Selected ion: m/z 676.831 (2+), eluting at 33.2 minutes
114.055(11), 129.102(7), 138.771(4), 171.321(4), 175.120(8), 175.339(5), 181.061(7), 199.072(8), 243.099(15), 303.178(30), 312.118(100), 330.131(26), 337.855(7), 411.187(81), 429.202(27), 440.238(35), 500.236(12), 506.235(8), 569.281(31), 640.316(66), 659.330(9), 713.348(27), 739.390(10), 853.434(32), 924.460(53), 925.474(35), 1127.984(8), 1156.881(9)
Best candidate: [+42.0106]-AESVANVAEHQR
Chance of being right: 99%
Modified residues: acetylation on the N-terminus
Formula: C55H89N19O21
Theoretical neutral mass: 1351.6480 Da
Backbone bonds with an ion: 11 of 11
Neutral mass: 1351.647 Da
Stretches of unproven order: none
Assignments: 114.055 (b1+), 175.120 (y1+), 243.099 (b2+), 303.178 (y2+), 312.118 (b3-H2O+), 330.131 (b3+), 411.187 (b4-H2O+), 429.202 (b4+), 440.238 (y3+), 500.236 (b5+), 569.281 (y4+), 640.316 (y5+), 713.348 (b7+), 739.390 (y6+), 853.434 (y7+), 924.460 (y8+)

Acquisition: Source organism: Homo sapiens. Precursors were fragmented using HCD.